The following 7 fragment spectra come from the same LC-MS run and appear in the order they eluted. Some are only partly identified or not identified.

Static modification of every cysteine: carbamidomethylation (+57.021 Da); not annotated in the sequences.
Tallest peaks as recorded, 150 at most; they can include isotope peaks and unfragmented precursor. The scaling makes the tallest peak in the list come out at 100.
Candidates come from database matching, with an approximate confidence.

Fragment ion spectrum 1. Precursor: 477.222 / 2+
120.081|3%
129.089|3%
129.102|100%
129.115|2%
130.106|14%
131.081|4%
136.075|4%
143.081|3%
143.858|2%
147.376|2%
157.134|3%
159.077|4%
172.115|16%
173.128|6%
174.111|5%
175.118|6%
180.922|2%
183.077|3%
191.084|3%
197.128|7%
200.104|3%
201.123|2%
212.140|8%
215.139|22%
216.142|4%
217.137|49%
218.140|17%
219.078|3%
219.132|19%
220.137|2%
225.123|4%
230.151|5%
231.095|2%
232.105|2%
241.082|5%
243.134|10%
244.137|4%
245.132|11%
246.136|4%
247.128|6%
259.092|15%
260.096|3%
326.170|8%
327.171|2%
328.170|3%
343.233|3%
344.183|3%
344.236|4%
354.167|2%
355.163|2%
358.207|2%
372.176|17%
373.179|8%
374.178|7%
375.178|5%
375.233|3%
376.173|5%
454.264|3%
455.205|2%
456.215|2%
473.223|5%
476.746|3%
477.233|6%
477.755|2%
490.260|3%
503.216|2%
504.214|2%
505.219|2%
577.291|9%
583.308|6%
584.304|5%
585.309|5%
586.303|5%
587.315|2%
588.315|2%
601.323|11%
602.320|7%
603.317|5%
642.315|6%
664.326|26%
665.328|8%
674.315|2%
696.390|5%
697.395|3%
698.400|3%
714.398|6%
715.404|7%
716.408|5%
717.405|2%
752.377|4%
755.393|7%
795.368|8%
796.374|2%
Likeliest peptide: ASMSSDSLR
Reliability: 0.90
PTMs: none
Matched intensity: 12%
Neutral mass: 952.429 Da
Ions assigned: 131.081 is a2; 159.077 is b2; 175.118 is y1; 358.207 is y3-17; 375.233 is y3; 490.260 is y4; 577.291 is y5; 664.326 is y6; 665.328 is y6 isotope; 795.368 is y7; 796.374 is y7 isotope

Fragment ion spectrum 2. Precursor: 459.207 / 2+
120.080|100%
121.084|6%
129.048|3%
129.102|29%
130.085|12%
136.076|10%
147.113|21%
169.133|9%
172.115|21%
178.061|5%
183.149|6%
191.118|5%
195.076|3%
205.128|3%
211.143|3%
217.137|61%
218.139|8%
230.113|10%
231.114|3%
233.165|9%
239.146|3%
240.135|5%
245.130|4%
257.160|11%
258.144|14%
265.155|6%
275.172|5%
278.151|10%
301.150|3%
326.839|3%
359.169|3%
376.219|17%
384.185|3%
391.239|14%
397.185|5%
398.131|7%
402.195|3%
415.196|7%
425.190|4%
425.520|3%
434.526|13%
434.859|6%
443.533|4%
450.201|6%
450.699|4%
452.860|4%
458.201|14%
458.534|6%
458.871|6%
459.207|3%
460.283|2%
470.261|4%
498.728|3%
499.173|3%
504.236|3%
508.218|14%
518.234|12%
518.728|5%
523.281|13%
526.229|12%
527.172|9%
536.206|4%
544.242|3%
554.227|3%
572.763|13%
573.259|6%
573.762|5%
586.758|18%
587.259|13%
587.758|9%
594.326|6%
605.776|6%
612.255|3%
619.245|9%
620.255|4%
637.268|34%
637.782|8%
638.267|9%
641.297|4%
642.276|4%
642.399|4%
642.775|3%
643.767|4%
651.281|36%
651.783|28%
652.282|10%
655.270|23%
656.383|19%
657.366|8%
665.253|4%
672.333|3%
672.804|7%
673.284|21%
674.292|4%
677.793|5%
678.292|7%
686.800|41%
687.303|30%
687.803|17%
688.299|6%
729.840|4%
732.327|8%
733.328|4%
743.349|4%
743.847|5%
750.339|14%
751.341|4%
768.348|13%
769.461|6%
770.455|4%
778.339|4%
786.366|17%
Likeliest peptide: MLEEIMK + an aluminium ion in place of three protons (+23.958 Da) (site open)
Reliability: 0.90
Neutral mass: 916.399 Da
Ions assigned: 129.102 is y1-18; 130.085 is y1-17; 147.113 is y1; 217.137 is a2; 218.139 is a2 isotope; 245.130 is b2; 278.151 is y2; 391.239 is y3; 398.131 is int E(al)IM; 450.201 is p-18^2; 450.699 is p-18^2 isotope; 459.207 is p^2; 526.229 is y4-18; 527.172 is b4; 544.242 is y4; 655.270 is y5-18; 673.284 is y5; 674.292 is y5 isotope; 768.348 is y6-18; 786.366 is y6

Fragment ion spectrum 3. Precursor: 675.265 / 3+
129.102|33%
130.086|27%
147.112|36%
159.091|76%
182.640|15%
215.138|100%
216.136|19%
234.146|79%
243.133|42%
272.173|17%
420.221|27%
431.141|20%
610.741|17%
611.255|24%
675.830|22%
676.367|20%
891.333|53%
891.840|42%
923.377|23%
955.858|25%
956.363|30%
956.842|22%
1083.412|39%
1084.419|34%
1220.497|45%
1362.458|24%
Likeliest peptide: IEGDEEMHCSD(-h2o)DGFWSK
Reliability: 0.30
Other possibilities: IEGDEEMHCSDD(-h2o)GFWSK 0.30; IEGDEEMHCS(-h2o)DDGFWSK 0.30
Too few site-determining ions to place the modification firmly.
Neutral mass: 2022.773 Da
Ions assigned for the leading candidate: 129.102 is y1-18; 130.086 is y1-17; 147.112 is y1; 159.091 is imm(W); 215.138 is a2; 216.136 is y2-18; 234.146 is y2; 243.133 is b2; 420.221 is y3; 431.141 is int EGDE; 610.741 is y10^2; 891.333 is y15^2; 891.840 is y15^2 isotope; 923.377 is y8; 955.858 is y16^2; 956.363 is y16^2 isotope; 1083.412 is y9; 1084.419 is y9 isotope; 1220.497 is y10

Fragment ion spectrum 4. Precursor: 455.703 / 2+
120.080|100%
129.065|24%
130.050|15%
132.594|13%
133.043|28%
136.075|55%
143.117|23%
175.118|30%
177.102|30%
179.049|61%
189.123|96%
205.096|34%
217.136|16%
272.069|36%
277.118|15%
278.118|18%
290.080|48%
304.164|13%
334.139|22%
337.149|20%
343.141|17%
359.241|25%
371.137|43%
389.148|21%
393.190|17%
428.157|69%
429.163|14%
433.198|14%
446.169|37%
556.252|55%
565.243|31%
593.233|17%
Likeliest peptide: ECVGFEAV
Reliability: 0.98
PTMs: only the fixed ones
Matched intensity: 62%
Neutral mass: 909.391 Da
Ions assigned: 120.080 is imm(F); 133.043 is imm(C(cam)); 177.102 is int GF-28; 189.123 is y2; 205.096 is int GF; 272.069 is b2-18; 277.118 is int FE; 290.080 is b2; 304.164 is int VGF; 334.139 is int GFE; 371.137 is b3-18; 389.148 is b3; 428.157 is b4-18; 429.163 is b4-18 isotope; 446.169 is b4; 565.243 is a5; 593.233 is b5

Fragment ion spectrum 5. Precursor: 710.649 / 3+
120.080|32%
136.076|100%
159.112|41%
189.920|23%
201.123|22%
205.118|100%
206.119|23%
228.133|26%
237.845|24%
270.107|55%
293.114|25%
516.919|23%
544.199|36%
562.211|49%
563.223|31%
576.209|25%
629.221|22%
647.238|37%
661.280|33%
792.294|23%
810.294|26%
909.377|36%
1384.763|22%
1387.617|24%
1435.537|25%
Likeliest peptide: DGSCGVAYVVQEPGDYEVSV
Reliability: 0.90
PTMs: only the fixed ones
Matched intensity: 63%
Neutral mass: 2128.925 Da
Ions assigned: 136.076 is imm(Y); 205.118 is y2; 206.119 is y2 isotope; 228.133 is int VQ; 270.107 is int PGD; 293.114 is int YE; 562.211 is int PGDYE; 576.209 is b6; 647.238 is b7; 661.280 is int PGDYEV; 792.294 is b8-18; 810.294 is b8; 909.377 is b9

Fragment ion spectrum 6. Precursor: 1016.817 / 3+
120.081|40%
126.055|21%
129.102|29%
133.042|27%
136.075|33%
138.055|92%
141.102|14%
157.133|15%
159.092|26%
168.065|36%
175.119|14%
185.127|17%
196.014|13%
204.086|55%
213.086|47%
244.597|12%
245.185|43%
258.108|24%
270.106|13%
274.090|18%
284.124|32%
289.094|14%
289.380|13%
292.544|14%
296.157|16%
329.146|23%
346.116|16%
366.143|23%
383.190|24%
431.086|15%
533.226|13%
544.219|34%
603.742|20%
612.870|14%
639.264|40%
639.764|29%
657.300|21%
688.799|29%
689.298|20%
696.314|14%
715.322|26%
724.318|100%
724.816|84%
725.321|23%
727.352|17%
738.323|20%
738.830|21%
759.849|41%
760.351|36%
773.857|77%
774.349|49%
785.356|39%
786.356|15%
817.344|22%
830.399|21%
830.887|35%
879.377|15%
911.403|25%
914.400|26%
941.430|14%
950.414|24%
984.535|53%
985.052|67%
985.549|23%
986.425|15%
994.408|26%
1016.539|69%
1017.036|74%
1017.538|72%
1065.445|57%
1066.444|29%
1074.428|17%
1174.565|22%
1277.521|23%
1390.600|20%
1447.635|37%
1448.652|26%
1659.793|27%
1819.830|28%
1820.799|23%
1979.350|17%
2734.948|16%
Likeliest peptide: APDAGGCLHADPDLGVLCPTGCQLQEALL
Reliability: 0.90
PTMs: only the fixed ones
Matched intensity: 37%
Neutral mass: 3047.429 Da
Ions assigned: 133.042 is imm(C(cam)); 141.102 is a2; 245.185 is y2; 284.124 is b3; 329.146 is int QEA; 346.116 is int GCQ; 383.190 is int PDLG; 533.226 is b11^2; 544.219 is int PTGCQ; 639.264 is b13^2; 639.764 is b13^2 isotope; 657.300 is int PTGCQL; 715.322 is b15-18^2; 724.318 is b15^2; 724.816 is b15^2 isotope; 725.321 is b15^2 2nd isotope; 773.857 is b16^2; 830.399 is b17^2; 879.377 is b9; 950.414 is b10; 1065.445 is b11; 1066.444 is b11 isotope; 1277.521 is b13; 1390.600 is b14; 1447.635 is b15; 1659.793 is b17; 1819.830 is b18

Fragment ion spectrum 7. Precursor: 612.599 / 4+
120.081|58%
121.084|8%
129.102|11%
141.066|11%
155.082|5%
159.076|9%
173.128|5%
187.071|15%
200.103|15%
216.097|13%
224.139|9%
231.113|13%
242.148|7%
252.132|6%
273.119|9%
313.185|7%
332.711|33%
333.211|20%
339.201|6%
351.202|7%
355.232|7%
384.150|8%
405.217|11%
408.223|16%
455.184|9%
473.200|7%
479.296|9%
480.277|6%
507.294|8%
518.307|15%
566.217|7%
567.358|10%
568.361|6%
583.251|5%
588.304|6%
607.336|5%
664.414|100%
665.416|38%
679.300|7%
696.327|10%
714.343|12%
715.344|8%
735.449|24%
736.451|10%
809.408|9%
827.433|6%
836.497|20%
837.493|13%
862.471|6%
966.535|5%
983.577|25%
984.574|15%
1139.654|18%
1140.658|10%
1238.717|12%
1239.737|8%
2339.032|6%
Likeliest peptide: not identified
Neutral mass: 2446.367 Da

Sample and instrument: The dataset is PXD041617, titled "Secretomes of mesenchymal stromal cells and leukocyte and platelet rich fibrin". This one is from Homo sapiens. Conditions of this sample: material: L-PRF conditioned medium; extract: conditioned medium, 3 kDa ultrafiltration. Digestion of the proteins employed trypsin. Spectra from LTQ Orbitrap Elite, fragmentation method HCD.